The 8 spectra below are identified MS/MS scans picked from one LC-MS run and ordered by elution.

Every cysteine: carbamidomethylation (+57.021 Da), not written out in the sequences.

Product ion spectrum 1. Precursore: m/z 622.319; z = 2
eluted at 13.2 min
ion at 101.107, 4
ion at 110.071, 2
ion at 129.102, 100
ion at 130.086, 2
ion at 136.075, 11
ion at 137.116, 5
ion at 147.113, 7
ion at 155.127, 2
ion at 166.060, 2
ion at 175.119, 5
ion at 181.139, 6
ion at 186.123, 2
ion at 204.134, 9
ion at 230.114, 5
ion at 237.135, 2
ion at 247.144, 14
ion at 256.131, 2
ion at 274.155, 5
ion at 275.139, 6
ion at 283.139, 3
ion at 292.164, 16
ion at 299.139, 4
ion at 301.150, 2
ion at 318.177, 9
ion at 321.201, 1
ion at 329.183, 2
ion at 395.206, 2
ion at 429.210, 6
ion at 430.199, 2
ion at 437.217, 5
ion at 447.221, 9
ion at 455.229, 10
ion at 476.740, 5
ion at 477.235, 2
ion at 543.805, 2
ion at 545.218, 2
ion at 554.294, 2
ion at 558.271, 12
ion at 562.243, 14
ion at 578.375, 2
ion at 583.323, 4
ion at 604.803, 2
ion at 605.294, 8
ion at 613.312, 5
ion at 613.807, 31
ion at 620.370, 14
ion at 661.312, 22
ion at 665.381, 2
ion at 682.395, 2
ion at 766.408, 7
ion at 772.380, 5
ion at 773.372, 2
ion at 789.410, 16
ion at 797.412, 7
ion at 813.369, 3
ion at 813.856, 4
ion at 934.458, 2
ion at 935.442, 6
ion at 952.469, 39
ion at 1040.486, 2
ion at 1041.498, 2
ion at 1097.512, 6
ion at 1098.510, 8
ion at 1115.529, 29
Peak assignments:
- 101.107: a1
- 129.102: y1-H2O
- 130.086: y1-NH3
- 136.075: Imm-Y
- 147.113: y1
- 186.123: y2-H2O
- 204.134: y2
- 274.155: b2-H2O
- 275.139: b2-NH3
- 292.164: b2
- 301.150: y3-NH3
- 318.177: y3
- 395.206: y7(2+)
- 429.210: y4-H2O
- 430.199: y4-NH3
- 437.217: b3-H2O
- 447.221: y4
- 455.229: b3
- 476.740: y8(2+)
- 545.218: y5-NH3
- 554.294: internal YYKV
- 558.271: y9(2+)
- 562.243: y5
- 583.323: b4
- 613.312: precursor-H2O(2+)
- 613.807: precursor-NH3(2+)
- 661.312: y6
- 682.395: b5
- 772.380: y7-NH3
- 789.410: y7
- 797.412: b6
- 934.458: y8-H2O
- 935.442: y8-NH3
- 952.469: y8
- 1040.486: b8
- 1097.512: b9
- 1098.510: y9-NH3
- 1115.529: y9
Interpretation: KYYKVDENGK
Posterior probability: 99%
Mods: none | Molecular formula: C56H86N14O18 | Intensity explained: 80% | Backbone bonds with an ion: 9 of 9

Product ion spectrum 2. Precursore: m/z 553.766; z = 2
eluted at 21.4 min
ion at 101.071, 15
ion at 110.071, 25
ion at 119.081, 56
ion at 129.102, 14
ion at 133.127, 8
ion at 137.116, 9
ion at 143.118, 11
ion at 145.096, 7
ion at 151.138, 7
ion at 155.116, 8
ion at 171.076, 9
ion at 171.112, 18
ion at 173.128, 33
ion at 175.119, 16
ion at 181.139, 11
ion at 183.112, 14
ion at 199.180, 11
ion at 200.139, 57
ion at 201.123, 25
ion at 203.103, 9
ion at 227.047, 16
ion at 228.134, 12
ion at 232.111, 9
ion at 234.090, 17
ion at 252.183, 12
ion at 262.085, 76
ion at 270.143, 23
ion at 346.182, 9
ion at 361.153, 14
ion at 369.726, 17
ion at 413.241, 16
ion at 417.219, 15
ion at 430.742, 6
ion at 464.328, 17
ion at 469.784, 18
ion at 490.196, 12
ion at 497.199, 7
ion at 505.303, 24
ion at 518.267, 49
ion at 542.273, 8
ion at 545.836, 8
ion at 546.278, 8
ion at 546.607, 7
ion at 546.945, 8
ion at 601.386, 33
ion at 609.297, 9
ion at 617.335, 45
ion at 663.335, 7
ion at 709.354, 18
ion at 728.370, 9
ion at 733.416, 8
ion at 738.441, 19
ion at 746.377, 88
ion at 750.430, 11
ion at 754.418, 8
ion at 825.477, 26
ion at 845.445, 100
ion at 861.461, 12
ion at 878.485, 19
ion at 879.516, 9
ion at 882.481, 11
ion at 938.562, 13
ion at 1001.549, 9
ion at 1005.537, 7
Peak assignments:
- 175.119: y1
- 234.090: a2
- 262.085: b2
- 346.182: y3
- 361.153: b3
- 417.219: y4
- 490.196: b4
- 518.267: y5
- 617.335: y6
- 728.370: y7-H2O
- 746.377: y7
- 845.445: y8
Interpretation: TCVEVTAGNR
Posterior probability: 99%
Mods: only the fixed ones | Molecular formula: C43H75N15O17S | Intensity explained: 36% | Backbone bonds with an ion: 7 of 9

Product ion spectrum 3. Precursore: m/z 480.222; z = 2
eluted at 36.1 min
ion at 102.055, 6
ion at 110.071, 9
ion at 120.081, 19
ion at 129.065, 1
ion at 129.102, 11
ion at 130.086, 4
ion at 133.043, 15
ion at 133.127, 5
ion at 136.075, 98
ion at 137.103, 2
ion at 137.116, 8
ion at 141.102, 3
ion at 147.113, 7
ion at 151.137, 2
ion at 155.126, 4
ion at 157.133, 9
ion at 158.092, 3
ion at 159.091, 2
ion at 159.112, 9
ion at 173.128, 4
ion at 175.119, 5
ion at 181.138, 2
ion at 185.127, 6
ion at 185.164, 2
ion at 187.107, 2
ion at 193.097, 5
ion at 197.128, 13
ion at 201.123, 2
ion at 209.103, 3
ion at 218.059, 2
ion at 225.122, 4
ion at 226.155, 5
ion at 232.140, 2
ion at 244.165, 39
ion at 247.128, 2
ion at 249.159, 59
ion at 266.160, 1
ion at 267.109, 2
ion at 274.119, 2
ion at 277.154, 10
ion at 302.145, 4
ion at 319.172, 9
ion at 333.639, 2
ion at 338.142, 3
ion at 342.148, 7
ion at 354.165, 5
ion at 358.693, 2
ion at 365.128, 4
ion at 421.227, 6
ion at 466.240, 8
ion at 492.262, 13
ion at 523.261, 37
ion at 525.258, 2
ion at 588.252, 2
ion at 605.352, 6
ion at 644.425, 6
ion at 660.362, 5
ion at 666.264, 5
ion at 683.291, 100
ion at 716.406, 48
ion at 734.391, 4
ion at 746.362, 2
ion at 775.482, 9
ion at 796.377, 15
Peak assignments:
- 120.081: Imm-F
- 133.043: Imm-C(cam)
- 136.075: Imm-Y
- 158.092: y1-NH3
- 175.119: y1
- 218.059: internal CG
- 232.140: y2
- 249.159: a2
- 274.119: internal LC
- 277.154: b2
- 302.145: y3-NH3
- 319.172: y3
- 333.639: y6-NH3(2+)
- 342.148: y6(2+)
- 365.128: internal CGF
- 466.240: y4
- 523.261: y5
- 666.264: y6-NH3
- 683.291: y6
- 796.377: y7
Interpretation: YLCGFSGR
Posterior probability: 99%
Mods: only the fixed ones | Molecular formula: C42H62N12O12S | Intensity explained: 59% | Backbone bonds with an ion: 7 of 7

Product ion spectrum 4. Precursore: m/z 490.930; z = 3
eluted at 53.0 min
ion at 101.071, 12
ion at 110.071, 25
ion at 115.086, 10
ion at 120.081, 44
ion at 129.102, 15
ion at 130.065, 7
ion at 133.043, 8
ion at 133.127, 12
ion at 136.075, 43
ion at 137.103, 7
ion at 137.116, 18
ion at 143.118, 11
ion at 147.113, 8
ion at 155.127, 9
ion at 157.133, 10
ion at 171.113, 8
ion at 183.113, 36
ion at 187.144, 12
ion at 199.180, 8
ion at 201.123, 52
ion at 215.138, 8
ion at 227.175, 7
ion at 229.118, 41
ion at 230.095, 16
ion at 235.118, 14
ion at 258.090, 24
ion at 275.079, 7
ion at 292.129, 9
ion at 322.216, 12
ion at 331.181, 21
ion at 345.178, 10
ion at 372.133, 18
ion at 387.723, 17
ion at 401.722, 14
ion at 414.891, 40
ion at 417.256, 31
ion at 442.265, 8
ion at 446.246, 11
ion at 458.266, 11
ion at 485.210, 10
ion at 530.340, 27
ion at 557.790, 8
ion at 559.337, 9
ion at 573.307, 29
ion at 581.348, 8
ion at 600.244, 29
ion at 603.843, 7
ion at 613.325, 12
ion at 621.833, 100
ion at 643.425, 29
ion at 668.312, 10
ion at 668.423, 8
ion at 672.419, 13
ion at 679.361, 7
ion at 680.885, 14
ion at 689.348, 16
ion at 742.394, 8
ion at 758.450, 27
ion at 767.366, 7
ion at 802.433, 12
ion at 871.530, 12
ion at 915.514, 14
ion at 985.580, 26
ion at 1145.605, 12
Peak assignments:
- 129.102: y1-H2O
- 133.043: Imm-C(cam)
- 147.113: y1
- 199.180: internal LI-CO
- 201.123: a2
- 227.175: internal LI
- 229.118: b2
- 230.095: internal PC-CO
- 258.090: internal PC
- 275.079: internal CN
- 322.216: y5(2+)
- 372.133: internal PCN
- 414.891: y10(3+)
- 417.256: y3
- 530.340: y4
- 573.307: y9(2+)
- 600.244: b5
- 613.325: y10-NH3(2+)
- 621.833: y10(2+)
- 643.425: y5
- 758.450: y6
- 871.530: y7
- 985.580: y8
- 1145.605: y9
Interpretation: LDPCNLDLINRK
Posterior probability: 99%
Mods: only the fixed ones | Molecular formula: C62H107N19O20S | Intensity explained: 52% | Backbone bonds with an ion: 9 of 11

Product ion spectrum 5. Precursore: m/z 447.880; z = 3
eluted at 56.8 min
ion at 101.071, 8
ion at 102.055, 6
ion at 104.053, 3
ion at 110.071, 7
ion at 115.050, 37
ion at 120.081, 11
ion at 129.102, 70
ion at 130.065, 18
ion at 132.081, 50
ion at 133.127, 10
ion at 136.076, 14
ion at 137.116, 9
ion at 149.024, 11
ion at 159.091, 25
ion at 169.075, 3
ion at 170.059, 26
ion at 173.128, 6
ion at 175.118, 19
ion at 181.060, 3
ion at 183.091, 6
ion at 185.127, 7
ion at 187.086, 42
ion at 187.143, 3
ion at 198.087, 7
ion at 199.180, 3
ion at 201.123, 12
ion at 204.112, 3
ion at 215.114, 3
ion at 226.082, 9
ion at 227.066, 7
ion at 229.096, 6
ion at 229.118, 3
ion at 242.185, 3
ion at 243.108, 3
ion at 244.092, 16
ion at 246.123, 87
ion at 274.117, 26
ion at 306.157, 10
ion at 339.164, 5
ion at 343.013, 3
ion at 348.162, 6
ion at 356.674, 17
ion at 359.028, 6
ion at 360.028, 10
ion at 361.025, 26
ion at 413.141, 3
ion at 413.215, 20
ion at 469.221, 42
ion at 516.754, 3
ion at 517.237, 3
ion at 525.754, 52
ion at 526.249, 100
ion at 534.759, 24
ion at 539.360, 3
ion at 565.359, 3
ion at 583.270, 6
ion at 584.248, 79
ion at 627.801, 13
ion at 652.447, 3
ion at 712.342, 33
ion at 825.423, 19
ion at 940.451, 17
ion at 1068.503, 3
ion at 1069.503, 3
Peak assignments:
- 101.071: Imm-Q
- 104.053: Imm-M
- 136.076: Imm-Y
- 159.091: Imm-W
- 175.118: y1
- 201.123: internal DL-CO
- 229.118: internal DL
- 242.185: internal LK
- 244.092: internal QD
- 246.123: a2
- 274.117: b2
- 306.157: y2
- 348.162: y5-NH3(2+)
- 356.674: y5(2+)
- 413.215: y6(2+)
- 469.221: y3
- 525.754: y8-H2O(2+)
- 526.249: y8-NH3(2+)
- 534.759: y8(2+)
- 584.248: y4
- 627.801: y9(2+)
- 712.342: y5
- 825.423: y6
- 940.451: y7
- 1068.503: y8
- 1069.503: y8 isotope
Interpretation: SWQDLKDYMR
Posterior probability: 99%
Mods: none | Molecular formula: C59H88N16O18S | Intensity explained: 60% | Backbone bonds with an ion: 9 of 9

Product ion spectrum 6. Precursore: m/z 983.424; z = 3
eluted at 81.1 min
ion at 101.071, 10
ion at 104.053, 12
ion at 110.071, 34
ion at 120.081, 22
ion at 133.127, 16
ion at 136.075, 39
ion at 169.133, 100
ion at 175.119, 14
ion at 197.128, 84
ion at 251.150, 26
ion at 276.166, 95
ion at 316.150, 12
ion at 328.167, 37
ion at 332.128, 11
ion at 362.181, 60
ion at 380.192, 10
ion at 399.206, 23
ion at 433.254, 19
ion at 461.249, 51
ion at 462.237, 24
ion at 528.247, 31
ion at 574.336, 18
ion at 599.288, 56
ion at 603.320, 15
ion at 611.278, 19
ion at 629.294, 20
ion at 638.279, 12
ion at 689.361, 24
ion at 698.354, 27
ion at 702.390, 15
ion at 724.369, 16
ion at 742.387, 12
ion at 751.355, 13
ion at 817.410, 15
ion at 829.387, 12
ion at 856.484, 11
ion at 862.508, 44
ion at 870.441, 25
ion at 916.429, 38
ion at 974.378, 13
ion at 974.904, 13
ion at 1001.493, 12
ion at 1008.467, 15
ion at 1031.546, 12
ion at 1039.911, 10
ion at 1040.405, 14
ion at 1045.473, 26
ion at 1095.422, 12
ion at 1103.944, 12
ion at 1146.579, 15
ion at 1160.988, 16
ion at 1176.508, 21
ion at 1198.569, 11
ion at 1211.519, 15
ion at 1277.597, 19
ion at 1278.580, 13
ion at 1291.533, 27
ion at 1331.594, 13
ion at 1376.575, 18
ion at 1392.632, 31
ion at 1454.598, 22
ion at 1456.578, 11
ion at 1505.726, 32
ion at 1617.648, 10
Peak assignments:
- 101.071: Imm-Q
- 104.053: Imm-M
- 110.071: Imm-H
- 136.075: Imm-Y
- 169.133: a2
- 175.119: y1
- 197.128: b2
- 276.166: y2
- 328.167: b3
- 332.128: internal MAE
- 399.206: b4
- 462.237: y4
- 528.247: b5
- 599.288: y5
- 611.278: b6-H2O
- 629.294: b6
- 698.354: y6
- 724.369: b7-H2O
- 742.387: b7
- 829.387: y7
- 870.441: b8
- 916.429: y8
- 974.378: y16(2+)
- 1039.911: y17(2+)
- 1040.405: y17(2+) isotope
- 1045.473: y9
- 1095.422: y18-NH3(2+)
- 1103.944: y18(2+)
- 1176.508: y10
- 1198.569: b11-H2O
- 1291.533: y11
- 1331.594: b12
- 1376.575: y23(2+)
- 1454.598: y12
- 1617.648: y13
Interpretation: PVMAETLQMSQDYYDMESMVHADTR
Posterior probability: 99%
Mods: none | Molecular formula: C123H190N32O44S4 | Intensity explained: 62% | Backbone bonds with an ion: 20 of 24

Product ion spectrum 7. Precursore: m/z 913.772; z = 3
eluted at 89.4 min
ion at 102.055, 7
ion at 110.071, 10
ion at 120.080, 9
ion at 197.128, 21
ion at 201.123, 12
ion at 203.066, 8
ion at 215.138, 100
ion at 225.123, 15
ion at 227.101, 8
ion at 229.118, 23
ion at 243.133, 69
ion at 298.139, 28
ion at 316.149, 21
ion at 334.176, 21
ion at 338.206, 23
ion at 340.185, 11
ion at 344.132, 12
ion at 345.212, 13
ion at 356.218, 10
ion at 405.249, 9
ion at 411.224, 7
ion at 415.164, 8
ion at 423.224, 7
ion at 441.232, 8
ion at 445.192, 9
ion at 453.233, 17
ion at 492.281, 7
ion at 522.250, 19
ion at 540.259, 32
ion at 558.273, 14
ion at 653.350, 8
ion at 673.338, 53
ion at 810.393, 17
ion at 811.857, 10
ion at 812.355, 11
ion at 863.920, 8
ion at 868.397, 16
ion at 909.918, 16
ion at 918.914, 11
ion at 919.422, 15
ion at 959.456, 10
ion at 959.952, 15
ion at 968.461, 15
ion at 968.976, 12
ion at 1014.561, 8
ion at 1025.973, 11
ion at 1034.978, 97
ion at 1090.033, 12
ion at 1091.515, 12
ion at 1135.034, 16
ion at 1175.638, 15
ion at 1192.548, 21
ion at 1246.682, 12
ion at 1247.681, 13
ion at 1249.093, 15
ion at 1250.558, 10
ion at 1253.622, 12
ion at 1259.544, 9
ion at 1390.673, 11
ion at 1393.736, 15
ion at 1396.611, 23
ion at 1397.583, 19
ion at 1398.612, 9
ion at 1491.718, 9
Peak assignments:
- 102.055: a1
- 110.071: Imm-H
- 201.123: internal SL
- 203.066: internal DS
- 215.138: a2
- 225.123: b2-H2O
- 227.101: internal PE
- 229.118: internal LD
- 243.133: b2
- 316.149: y3-H2O
- 338.206: b3-H2O
- 340.185: internal PEL
- 356.218: b3
- 415.164: internal PMDA
- 441.232: internal PELT
- 453.233: b4-H2O
- 540.259: b5-H2O
- 558.273: b5
- 653.350: b6-H2O
- 673.338: y6
- 810.393: y7
- 1025.973: y18-H2O(2+)
- 1034.978: y18(2+)
- 1091.515: y19(2+)
- 1135.034: y20(2+)
- 1192.548: y21(2+)
- 1249.093: y22(2+)
- 1253.622: y11
- 1390.673: y12
- 1491.718: y13
Interpretation: ELLDSLPMDAYTHGCILHPELTVD
Posterior probability: 90%
Mods: only the fixed ones | Molecular formula: C120H187N29O40S2 | Intensity explained: 60% | Backbone bonds with an ion: 10 of 23

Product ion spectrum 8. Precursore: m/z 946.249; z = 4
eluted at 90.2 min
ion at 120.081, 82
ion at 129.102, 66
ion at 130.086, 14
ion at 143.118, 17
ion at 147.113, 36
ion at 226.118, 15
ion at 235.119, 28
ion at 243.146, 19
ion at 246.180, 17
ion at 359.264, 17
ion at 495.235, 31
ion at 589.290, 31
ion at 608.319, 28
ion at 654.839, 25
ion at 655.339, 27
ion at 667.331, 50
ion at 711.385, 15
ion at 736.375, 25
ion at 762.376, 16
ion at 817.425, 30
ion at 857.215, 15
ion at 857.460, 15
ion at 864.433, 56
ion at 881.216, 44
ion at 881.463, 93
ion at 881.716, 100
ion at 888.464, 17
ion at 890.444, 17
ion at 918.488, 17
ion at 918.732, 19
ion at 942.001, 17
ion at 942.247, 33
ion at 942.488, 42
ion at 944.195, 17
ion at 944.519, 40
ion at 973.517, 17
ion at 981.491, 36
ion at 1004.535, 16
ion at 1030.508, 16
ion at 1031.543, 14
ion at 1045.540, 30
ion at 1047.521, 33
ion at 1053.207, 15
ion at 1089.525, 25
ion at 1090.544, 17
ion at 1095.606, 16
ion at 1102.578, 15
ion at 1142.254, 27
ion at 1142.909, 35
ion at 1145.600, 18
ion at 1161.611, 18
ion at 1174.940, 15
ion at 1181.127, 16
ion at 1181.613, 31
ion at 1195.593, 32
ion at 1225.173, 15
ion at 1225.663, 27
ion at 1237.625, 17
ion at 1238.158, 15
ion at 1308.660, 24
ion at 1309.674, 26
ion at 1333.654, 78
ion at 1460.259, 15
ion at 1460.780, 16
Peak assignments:
- 120.081: Imm-F
- 129.102: y1-H2O
- 130.086: y1-NH3
- 147.113: y1
- 226.118: internal QP
- 235.119: internal PH
- 243.146: internal NK
- 246.180: y2
- 359.264: y3
- 495.235: b4
- 589.290: b10-H2O(2+)
- 608.319: b5
- 654.839: b11(2+)
- 655.339: b11(2+) isotope
- 667.331: y11(2+)
- 711.385: b12(2+)
- 736.375: b6
- 762.376: y6
- 864.433: b7
- 881.216: y31(4+)
- 881.463: y31(4+) isotope
- 881.716: y31(4+) 2nd isotope
- 888.464: y15(2+)
- 890.444: y7
- 942.001: precursor-NH3(4+)
- 942.247: precursor-NH3(4+) isotope
- 973.517: y26(3+)
- 981.491: y17(2+)
- 1030.508: b9-H2O
- 1045.540: y18(2+)
- 1089.525: y9
- 1142.254: y30(3+)
- 1145.600: y20(2+)
- 1181.127: y21(2+)
- 1195.593: b10
- 1225.173: b22(2+)
- 1308.660: b11
- 1309.674: b11 isotope
- 1333.654: y11
Interpretation: [Acetyl]-AFPHLQQPSFLLASLKADSINKPFAQQCQDLVK
Posterior probability: 99%
Mods: acetylation on the N-terminus | Molecular formula: C172H269N45O49S | Intensity explained: 71% | Backbone bonds with an ion: 20 of 32

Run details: The sample was taken from Homo sapiens. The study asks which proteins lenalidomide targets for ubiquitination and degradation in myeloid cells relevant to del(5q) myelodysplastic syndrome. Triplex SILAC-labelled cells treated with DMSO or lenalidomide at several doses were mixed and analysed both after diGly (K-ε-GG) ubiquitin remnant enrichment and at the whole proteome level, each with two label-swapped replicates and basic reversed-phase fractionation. Recorded for this sample: extract: whole proteome; method: triplex SILAC (light/medium/heavy), basic reversed-phase fractionation, Q Exactive; silac mix: light lenalidomide 1 uM, medium lenalidomide 10 uM, heavy DMSO; fraction: 09. Acquired with HCD fragmentation.